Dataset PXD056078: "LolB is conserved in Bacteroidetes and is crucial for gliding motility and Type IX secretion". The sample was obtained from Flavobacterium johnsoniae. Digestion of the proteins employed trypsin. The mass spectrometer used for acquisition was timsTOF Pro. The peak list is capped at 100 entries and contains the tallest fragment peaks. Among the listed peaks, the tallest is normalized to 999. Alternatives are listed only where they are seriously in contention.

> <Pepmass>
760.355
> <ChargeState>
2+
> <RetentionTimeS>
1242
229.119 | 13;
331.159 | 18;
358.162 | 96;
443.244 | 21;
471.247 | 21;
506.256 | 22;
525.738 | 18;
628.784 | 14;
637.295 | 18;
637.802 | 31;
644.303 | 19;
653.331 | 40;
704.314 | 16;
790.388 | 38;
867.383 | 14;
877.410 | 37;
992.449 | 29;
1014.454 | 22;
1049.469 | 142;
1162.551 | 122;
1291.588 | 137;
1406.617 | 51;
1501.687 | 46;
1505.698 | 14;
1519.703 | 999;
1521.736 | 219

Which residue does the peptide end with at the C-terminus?
It is lysine (K).

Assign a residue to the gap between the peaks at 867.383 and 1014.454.
Between the peaks lies a gap of 147.071, matching phenylalanine (F), for which the residue mass is 147.068.

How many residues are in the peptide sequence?
It has 14 residues.

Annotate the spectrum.
506.256: y5
653.331: y6
790.388: y7
877.410: y8
992.449: y9
1049.469: y10
1162.551: y11
1291.588: y12
1406.617: y13
229.119: b2
358.162: b3
471.247: b4
867.383: b8
1014.454: b9
637.295: y12-H2O(2+)
1519.703: precursor

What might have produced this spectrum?
* LDEIGDSHFSSNAK, probability 99%